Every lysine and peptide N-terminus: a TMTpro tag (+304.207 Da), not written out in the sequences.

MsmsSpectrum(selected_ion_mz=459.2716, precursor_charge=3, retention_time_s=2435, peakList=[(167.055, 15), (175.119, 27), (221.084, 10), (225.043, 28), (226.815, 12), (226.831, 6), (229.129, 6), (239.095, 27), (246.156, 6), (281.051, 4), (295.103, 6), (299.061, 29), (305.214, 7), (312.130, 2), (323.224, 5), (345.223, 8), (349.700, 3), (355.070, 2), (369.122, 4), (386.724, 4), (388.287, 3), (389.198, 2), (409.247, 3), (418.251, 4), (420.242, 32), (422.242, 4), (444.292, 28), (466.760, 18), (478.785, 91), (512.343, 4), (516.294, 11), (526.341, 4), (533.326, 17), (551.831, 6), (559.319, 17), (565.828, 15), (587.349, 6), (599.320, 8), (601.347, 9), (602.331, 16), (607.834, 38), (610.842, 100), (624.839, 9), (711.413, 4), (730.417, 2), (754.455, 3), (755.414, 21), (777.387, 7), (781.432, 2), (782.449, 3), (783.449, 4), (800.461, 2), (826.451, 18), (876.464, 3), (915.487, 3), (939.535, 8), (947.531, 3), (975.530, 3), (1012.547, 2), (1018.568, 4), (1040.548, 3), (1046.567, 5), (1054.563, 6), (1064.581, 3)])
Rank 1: DLAGRDVVAR
Match confidence: confident, 99%
Share of listed intensity explained: 47% | Cleavages seen: 8 of 9 | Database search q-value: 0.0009 | Measured neutral mass: 1374.793 Da | Order not shown by the fragments: G4-R5
Matched peaks: {"y9++": 478.785, "b1": 420.242, "y4": 444.292, "y1": 175.119, "y7-NH3": 755.414, "y8-NH3": 826.451, "b6++": 466.760, "b2": 533.326, "y5": 559.319, "b8++": 565.828, "b7++": 516.294, "b9++": 601.347, "y3": 345.223, "y9-NH3": 939.535, "intact tag": 305.214, "y2-NH3": 229.129, "y2": 246.156, "y8++": 422.242, "y7++": 386.724, "y6-NH3++": 349.700, "b5++": 409.247, "b6-NH3": 915.487, "b5-NH3": 800.461}

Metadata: Cleaved with trypsin. The instrument used was Orbitrap Fusion Lumos.